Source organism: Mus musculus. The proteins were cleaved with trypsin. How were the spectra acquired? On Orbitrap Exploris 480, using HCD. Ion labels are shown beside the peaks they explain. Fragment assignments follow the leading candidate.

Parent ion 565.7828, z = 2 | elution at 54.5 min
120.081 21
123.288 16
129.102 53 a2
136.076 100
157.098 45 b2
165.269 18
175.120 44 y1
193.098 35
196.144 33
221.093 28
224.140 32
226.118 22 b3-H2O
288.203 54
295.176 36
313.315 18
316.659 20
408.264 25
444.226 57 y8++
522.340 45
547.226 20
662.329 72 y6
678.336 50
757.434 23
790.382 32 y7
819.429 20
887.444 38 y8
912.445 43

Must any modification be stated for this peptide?
No, there is none to report.

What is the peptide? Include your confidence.
GVSPQGAIMDR
Chance of being right: 99%

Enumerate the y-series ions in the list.
y1, y6, y7 and y8.

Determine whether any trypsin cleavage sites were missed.
Missed cleavages: none.

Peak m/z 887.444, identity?
At m/z 887.444: y8, corresponding to the last 8 residues (PQGAIMDR), charge 1+.

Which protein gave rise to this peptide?
Neutrophil cytosol factor 4 (Ncf4, P97369), residues 159 to 169.